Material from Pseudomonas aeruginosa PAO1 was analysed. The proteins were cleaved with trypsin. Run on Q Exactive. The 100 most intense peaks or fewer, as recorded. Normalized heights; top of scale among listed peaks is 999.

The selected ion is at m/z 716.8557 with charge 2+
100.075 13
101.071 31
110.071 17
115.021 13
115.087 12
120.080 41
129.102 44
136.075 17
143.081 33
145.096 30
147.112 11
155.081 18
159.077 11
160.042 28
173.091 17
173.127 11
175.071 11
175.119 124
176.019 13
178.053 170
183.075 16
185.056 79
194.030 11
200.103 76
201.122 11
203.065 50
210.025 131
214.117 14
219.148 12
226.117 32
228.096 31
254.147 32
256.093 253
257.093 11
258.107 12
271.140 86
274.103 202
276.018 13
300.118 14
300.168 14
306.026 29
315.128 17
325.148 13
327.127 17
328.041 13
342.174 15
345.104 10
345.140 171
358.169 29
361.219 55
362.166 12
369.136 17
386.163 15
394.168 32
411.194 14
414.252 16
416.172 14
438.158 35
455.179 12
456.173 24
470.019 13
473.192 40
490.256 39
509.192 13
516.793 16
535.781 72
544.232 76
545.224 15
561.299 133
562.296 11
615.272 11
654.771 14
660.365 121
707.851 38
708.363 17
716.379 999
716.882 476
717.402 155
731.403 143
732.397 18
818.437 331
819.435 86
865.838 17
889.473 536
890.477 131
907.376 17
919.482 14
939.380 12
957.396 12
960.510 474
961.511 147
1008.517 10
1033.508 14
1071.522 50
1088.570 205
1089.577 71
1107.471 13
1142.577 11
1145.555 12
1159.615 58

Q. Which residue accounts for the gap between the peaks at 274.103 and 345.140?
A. A gap of 71.037 fits alanine (A), residue mass 71.037.

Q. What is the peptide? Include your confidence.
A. DSAAQAASAVAESVR
Probability correct: 99%

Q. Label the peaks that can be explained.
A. 101.071 -> immonium Q, 115.087 -> internal-AA-CO, 143.081 -> internal-AA, 159.077 -> internal-SA, 175.071 -> a2, 175.119 -> y1, 185.056 -> b2-H2O, 200.103 -> internal-AQ, 203.065 -> b2, 256.093 -> b3-H2O, 257.093 -> b3-H2O 13C, 271.140 -> internal-AAQ, 274.103 -> b3, 327.127 -> b4-H2O, 342.174 -> internal-AAQA, 345.140 -> b4, 358.169 -> internal-SAAQ, 361.219 -> y3, 456.173 -> b5-NH3, 490.256 -> y4, 535.781 -> y11-H2O 2+, 544.232 -> b6, 561.299 -> y5, 615.272 -> b7, 660.365 -> y6, 707.851 -> precursor-H2O 2+, 731.403 -> y7, 818.437 -> y8, 819.435 -> y8 13C, 889.473 -> y9, 890.477 -> y9 13C, 960.510 -> y10, 961.511 -> y10 13C, 1088.570 -> y11, 1089.577 -> y11 13C, 1142.577 -> y12-NH3, 1159.615 -> y12

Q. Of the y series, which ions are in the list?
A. y1, y3, y4, y5, y6, y7, y8, y9, y10, y11 and y12.

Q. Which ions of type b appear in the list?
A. b2, b3, b4, b6 and b7.

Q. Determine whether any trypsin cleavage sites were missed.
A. Zero.